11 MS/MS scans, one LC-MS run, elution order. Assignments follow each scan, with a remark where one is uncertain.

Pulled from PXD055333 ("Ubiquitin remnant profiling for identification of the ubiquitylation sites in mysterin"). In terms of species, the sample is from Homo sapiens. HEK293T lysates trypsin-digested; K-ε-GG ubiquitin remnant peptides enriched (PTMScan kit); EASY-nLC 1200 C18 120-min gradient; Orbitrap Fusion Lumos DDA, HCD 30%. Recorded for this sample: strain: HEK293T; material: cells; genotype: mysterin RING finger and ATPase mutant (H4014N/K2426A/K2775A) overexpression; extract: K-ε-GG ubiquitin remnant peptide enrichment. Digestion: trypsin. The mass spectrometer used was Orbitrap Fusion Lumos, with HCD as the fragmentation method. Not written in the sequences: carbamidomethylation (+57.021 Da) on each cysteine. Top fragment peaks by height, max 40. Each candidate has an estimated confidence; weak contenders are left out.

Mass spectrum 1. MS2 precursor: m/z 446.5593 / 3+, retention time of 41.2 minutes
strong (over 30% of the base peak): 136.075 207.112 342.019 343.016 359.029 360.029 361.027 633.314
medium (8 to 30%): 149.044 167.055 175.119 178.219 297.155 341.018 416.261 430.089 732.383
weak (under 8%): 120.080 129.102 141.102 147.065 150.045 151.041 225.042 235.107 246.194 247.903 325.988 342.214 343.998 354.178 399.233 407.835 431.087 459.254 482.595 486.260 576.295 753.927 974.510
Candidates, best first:
* AYEK[+114.0429]VGCQLR [99%]
PTMs: a diglycine remnant of ubiquitin on K4 | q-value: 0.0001 | Species: Homo sapiens | Order not shown by the fragments: A1-Y2, Q8-L9
What each peak is: 175.12 [y1]; 416.26 [y3]; 576.30 [y4]; 633.31 [y5]; 732.38 [y6]; 974.51 [y7]; 235.11 [b2]; 399.23 [y3-NH3]; 207.11 [a2]; 136.08 [imm. Y]

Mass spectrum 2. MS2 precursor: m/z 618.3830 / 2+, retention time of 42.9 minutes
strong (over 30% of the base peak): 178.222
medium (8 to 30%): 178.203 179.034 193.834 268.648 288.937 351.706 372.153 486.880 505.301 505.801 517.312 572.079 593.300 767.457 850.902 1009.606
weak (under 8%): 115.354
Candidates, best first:
* ILK[+114.0429]HILTQR [90%]
PTMs: a diglycine remnant of ubiquitin on K3 | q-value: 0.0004 | Species: Homo sapiens | Order not shown by the fragments: H4-I5, L6-R9
What each peak is: 517.31 [y4]; 767.46 [y6]; 1009.61 [y7]; 505.30 [y7(2+)]; 505.80 [y7(2+) iso1]

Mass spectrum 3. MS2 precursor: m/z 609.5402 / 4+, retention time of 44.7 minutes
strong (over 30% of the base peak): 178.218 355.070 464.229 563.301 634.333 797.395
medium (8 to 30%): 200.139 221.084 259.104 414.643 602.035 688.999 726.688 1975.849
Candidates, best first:
* SGNLTEDDK[+114.0429]HNNAKYAVSMAR [55%]
* SGNLTEDDKHNNAK[+114.0429]YAVSMAR [30%]
The site of the modification is ambiguous.
Species: Homo sapiens
What each peak is (top candidate): 464.23 [y4]; 563.30 [y5]; 634.33 [y6]; 797.40 [y7]; 259.10 [b3]; 200.14 [int. AK]

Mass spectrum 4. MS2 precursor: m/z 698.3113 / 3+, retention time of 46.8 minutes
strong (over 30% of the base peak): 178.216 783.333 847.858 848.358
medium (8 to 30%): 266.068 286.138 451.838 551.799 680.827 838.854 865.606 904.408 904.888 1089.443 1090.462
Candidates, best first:
* GDLLEGANAYHCEK[+114.0429]CNK [80%]
* GDLLEGANAYHCEKCNK[+114.0429] [10%]
The site of the modification is ambiguous.
Species: Homo sapiens
What each peak is (top candidate): 1089.44 [y7]; 783.33 [y12(2+)]; 847.86 [y13(2+)]; 904.41 [y14(2+)]; 286.14 [b3]; 838.85 [y13-H2O(2+)]; 848.36 [y13(2+) iso1]

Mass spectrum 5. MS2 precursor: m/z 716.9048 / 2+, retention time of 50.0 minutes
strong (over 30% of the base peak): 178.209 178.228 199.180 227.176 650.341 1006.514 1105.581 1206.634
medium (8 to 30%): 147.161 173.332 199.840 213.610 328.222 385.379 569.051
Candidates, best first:
* LLTVNK[+114.0429]SSLSEK [90%]
PTMs: a diglycine remnant of ubiquitin on K6 | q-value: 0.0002 | Species: Homo sapiens | Order not shown by the fragments: N5-K6, S7-K12
What each peak is: 650.34 [y6]; 1006.51 [y8]; 1105.58 [y9]; 1206.63 [y10]; 227.18 [b2]; 328.22 [b3]; 199.18 [a2]

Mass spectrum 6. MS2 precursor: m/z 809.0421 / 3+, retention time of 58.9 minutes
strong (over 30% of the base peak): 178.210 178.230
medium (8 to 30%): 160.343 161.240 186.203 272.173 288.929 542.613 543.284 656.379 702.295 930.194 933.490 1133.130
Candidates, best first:
* WLTK[+114.0429]CADDSETANYISAHTK [60%]
What each peak is: 543.28 [y5]; 656.38 [y6]; 933.49 [y8]; 702.30 [b11-H2O(2+)]; 272.17 [a2]

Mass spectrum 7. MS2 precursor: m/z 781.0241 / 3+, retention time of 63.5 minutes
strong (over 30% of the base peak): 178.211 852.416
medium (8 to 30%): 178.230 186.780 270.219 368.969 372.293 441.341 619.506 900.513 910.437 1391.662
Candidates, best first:
* SSNAYDPSQMCAEK[+114.0429]QLELR [60%]
What each peak is: 900.51 [y6]; 1391.66 [y10]; 852.42 [y13(2+)]

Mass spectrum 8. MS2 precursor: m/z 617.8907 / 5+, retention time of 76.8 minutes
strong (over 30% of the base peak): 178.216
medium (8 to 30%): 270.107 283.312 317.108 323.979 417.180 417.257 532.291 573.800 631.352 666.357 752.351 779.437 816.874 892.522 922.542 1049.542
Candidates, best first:
* SNDLFPVHHLDNNEFCPGDFVVDK[+114.0429]R [90%]
PTMs: a diglycine remnant of ubiquitin on K24 | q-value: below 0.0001 | Species: Homo sapiens | Order not shown by the fragments: S1-D3, L4-N13, F15-C16, G18-V21, V22-D23, K24-R25
What each peak is: 417.26 [y2]; 631.35 [y4]; 1049.54 [y8]; 573.80 [y9(2+)]; 317.11 [b3]; 752.35 [b13(2+)]; 816.87 [b14(2+)]; 270.11 [int. PGD]; 417.18 [int. PGDF]

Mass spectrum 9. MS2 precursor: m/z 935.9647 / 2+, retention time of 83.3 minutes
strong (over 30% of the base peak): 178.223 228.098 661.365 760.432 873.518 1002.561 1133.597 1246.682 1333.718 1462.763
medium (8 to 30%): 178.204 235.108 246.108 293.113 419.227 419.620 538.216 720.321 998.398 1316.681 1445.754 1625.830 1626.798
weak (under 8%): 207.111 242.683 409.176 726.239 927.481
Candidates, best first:
* SSAYESLMEIVK[+114.0429]NSAK [99%]
PTMs: a diglycine remnant of ubiquitin on K12 | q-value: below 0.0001 | Species: Homo sapiens | Order not shown by the fragments: S1-A3, N13-K16
What each peak is: 419.23 [y4]; 661.37 [y5]; 760.43 [y6]; 873.52 [y7]; 1002.56 [y8]; 1133.60 [y9]; 1246.68 [y10]; 1333.72 [y11]; 1462.76 [y12]; 1625.83 [y13]; 246.11 [b3]; 409.18 [b4]; 538.22 [b5]; 1316.68 [y11-NH3]; 228.10 [b3-H2O]; 720.32 [b7-H2O]; 235.11 [int. AY]; 293.11 [int. YE]

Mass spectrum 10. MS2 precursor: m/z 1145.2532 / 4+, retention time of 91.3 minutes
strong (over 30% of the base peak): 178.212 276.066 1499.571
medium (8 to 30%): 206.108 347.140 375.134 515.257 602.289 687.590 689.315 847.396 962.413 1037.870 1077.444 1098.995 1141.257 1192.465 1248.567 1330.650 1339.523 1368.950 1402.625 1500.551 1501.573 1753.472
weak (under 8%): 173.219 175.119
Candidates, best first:
* CDVTDNQSEVADKTEDYLWLK[+114.0429]LNQVCFDDDGTSSPQDR [45%]
* CDVTDNQSEVADK[+114.0429]TEDYLWLKLNQVCFDDDGTSSPQDR [45%]
The site of the modification is ambiguous.
Species: Homo sapiens
What each peak is (top candidate): 175.12 [y1]; 515.26 [y4]; 602.29 [y5]; 689.32 [y6]; 847.40 [y8]; 962.41 [y9]; 1077.44 [y10]; 1192.47 [y11]; 1339.52 [y12]; 1499.57 [y13]; 276.07 [b2]; 375.13 [b3]; 347.14 [a3]

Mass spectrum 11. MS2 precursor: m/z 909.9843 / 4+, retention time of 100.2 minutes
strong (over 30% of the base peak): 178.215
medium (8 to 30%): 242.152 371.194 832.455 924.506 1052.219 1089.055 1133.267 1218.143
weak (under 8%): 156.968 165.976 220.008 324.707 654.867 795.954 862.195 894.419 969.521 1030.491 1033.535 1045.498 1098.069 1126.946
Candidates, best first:
* LQEIFTEK[+114.0429]VLQQEAEIDSIHQLVVGATENIK [60%]
What each peak is: 654.87 [y12(2+)]; 1033.54 [y19(2+)]; 1218.14 [y22(2+)]; 242.15 [b2]; 371.19 [b3]; 924.51 [y17-H2O(2+)]; 1089.06 [y20-NH3(2+)]